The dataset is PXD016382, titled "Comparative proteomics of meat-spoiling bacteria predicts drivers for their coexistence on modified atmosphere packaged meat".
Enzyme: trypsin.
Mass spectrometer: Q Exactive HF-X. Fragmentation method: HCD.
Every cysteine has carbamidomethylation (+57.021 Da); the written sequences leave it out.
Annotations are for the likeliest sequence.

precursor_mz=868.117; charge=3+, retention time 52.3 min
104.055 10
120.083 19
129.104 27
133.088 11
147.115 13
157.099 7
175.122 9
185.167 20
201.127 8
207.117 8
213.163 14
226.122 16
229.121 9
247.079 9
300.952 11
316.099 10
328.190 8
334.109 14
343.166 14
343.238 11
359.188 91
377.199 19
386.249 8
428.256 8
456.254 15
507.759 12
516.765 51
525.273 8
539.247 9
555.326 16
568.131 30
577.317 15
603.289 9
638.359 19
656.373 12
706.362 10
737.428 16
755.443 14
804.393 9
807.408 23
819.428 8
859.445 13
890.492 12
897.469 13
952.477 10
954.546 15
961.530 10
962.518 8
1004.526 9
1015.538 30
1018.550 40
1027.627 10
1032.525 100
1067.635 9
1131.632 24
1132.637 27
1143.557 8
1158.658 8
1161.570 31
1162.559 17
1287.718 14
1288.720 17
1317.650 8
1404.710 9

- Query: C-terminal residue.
  It is arginine (R).

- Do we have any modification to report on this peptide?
  Reportable modification: yes; oxidation on W23.

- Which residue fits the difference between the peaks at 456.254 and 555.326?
  The difference is 99.072, which corresponds to valine (V), residue mass 99.068.

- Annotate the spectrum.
  175.122 y1+ +R
377.199 y2+ +W[+15.9949]
577.317 y4+ +TV
706.362 y5+ +E
807.408 y6+ +T
1032.525 y8+ +PQ
516.765 y8++
1161.570 y9+ +E
1317.650 y11+ +GV
1404.710 y12+ +S
213.163 b2+ +VL
328.190 b3+ +D
456.254 b5+ +GA
555.326 b6+ +V
656.373 b7+ +T
755.443 b8+ +V
359.188 y2-H2O+
507.759 y8-H2O++
1143.557 y9-H2O+
638.359 b7-H2O+
737.428 b8-H2O+
185.167 a2+
428.256 a5+
343.166 int. DGAV

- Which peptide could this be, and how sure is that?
  1. VLDGAVTVLDSQSGVEPQTETVW[+15.9949]R (prob. 0.90)